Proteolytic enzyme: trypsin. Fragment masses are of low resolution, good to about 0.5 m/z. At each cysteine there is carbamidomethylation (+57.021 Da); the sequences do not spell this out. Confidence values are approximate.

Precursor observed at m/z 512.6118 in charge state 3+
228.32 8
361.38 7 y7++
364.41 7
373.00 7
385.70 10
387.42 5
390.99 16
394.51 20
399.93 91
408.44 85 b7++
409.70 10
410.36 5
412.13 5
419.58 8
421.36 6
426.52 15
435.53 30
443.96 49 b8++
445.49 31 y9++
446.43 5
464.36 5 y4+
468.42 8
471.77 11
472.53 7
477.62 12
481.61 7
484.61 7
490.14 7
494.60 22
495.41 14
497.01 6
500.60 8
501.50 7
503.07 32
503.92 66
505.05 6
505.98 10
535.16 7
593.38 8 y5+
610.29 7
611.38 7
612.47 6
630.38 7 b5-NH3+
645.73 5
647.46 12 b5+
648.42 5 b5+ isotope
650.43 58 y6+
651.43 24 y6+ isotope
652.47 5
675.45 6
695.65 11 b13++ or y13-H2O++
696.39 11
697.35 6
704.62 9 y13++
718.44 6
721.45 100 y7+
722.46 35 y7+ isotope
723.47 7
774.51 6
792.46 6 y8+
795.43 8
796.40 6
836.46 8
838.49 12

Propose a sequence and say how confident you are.
KKFENPAAGEAFVK
Assignment confidence: almost certain, 99%
Other candidates: nothing close